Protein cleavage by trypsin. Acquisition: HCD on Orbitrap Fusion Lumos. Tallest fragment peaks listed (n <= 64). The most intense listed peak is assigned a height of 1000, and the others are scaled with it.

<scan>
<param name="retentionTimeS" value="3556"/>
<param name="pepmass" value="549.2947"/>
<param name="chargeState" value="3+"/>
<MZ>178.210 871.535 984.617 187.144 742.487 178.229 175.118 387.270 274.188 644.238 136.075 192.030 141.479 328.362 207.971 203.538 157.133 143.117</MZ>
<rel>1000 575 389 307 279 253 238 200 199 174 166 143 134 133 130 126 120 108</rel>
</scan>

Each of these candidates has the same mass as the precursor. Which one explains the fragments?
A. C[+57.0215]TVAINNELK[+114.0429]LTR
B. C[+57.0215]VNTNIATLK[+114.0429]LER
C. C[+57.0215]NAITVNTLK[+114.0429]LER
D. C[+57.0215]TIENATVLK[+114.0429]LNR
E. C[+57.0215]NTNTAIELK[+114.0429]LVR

Candidate E. Count of matched b and y ions: 1 for A, 1 for B, 1 for C, 1 for D and 6 for E.

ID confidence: secure, 99%
Fragment annotation:
* 175.118 = y1 +R
* 274.188 = y2 +V
* 387.270 = y3 +L
* 742.487 = y5 +LK[+114.0429]
* 871.535 = y6 +E
* 984.617 = y7 +I
* 644.238 = b6-H2O